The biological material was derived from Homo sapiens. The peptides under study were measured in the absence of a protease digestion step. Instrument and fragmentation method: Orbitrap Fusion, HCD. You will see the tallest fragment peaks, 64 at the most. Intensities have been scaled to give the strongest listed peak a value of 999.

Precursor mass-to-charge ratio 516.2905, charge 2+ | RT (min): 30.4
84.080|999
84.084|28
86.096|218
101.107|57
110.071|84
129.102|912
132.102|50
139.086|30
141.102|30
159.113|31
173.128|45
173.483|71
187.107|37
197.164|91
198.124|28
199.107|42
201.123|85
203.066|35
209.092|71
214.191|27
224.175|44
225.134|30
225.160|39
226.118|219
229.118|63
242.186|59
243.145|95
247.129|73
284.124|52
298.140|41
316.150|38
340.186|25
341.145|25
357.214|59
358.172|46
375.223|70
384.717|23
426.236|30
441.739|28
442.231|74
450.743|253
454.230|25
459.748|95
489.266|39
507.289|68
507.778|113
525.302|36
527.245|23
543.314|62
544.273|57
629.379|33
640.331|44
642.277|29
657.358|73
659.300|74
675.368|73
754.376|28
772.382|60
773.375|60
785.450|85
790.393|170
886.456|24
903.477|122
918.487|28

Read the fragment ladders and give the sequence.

Precursor m/z 516.2905 at 2+ works out to 1030.566 Da neutral mass.

y series, read from the C-terminus, starting from water plus a proton (19.018):
y1 132.102: +113.084 = L/I
y2 247.129: +115.027 = D
y3 375.223: +128.094 = K
y4 489.266: +114.043 = N
y6 675.368: +186.102 = perhaps S + V (order unknown)
y7 790.393: +115.025 = D
y8 903.477: +113.084 = L/I
Remaining mass between the last y ion and MH+: 128.10 = K

b ladder from the N-terminus, baseline proton = 1.007:
b2 242.186: +241.179 = perhaps K + L/I (order unknown)
b3 357.214: +115.028 = D
b5 543.314: +186.100 = perhaps S + V (order unknown)
b6 657.358: +114.044 = N
b7 785.450: +128.092 = K
Delta mass, final b ion to full peptide (MH+ minus water): 228.11 = perhaps D + L/I, or E + V, or M + P (order unknown)

Combined: KLD[186.100]NKDL. These steps give only the mass of each gap. Each L may be isoleucine.

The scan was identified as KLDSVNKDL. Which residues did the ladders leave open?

186.100 Da is SV, whose residues add up to 186.100.
Total: 1030.566 Da calculated, 1030.566 Da from the precursor.

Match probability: 0.99
Peak identities:
- 84.08: Imm-K-NH3
- 86.10: Imm-L/I
- 101.11: a(1)
- 132.10: y(1)
- 214.19: a(2)
- 224.18: b(2)-H2O
- 225.16: b(2)-NH3
- 229.12: y(2)-H2O
- 242.19: b(2)
- 247.13: y(2)
- 298.14: int(LDS-H2O)
- 316.15: int(LDS)
- 340.19: b(3)-NH3
- 357.21: b(3)
- 358.17: int(NKD)
- 375.22: y(3)
- 384.72: b(7)-NH3^2
- 426.24: b(4)-H2O
- 441.74: b(8)-H2O^2
- 442.23: b(8)-NH3^2
- 450.74: b(8)^2
- 489.27: y(4)
- 507.29: prec-H2O^2
- 507.78: prec-NH3^2
- 525.30: b(5)-H2O
- 543.31: b(5)
- 640.33: b(6)-NH3
- 657.36: b(6)
- 675.37: y(6)
- 772.38: y(7)-H2O
- 773.38: y(7)-NH3
- 785.45: b(7)
- 790.39: y(7)
- 886.46: y(8)-NH3
- 903.48: y(8)